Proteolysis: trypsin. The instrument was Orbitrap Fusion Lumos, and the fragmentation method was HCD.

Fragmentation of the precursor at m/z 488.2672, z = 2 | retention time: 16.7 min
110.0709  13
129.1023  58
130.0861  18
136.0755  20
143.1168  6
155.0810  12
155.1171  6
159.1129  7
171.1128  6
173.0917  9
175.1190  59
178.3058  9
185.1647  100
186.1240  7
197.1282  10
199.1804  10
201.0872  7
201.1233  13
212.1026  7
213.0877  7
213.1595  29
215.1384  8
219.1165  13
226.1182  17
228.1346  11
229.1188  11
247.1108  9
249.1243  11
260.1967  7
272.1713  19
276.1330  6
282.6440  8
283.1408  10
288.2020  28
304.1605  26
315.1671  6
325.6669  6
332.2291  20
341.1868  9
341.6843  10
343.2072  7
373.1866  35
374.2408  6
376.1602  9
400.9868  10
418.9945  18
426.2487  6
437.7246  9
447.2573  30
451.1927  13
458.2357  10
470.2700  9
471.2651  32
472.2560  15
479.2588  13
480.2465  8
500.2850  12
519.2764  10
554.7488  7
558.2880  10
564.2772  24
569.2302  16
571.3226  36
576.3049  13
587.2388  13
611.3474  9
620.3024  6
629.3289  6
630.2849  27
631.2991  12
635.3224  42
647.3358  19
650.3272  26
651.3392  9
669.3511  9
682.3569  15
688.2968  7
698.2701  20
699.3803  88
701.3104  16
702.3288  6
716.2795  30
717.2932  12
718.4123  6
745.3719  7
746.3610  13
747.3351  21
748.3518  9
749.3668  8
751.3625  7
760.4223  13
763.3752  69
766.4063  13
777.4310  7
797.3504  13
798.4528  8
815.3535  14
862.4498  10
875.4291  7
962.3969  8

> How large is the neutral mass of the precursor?
M = (m/z − 1.00728) × 2 = 974.520 Da.

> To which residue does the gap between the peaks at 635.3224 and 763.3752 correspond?
For a gap of 128.0528, the match is glutamine (Q), with residue mass 128.0586.

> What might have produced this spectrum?
LVQALM(ox)ER
Probability correct: 99%

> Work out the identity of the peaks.
ion	m/z
a2	185.1647
y6-CH4SO	699.3803
y6	763.3752
y1	175.1190
y5	635.3224
y5-CH4SO	571.3226
y6-H2O++	373.1866
b2	213.1595
y2	304.1605
y4	564.2772
parent-H2O++	479.2588
y3	451.1927
y4-CH4SO	500.2850
y7	862.4498
y4++	282.6440
y6-H2O	745.3719

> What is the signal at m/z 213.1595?
The ion b2 accounts for m/z 213.1595: the first 2 residues (LV), charge 1+.

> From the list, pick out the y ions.
y1, y2, y3, y4, y5, y6 and y7.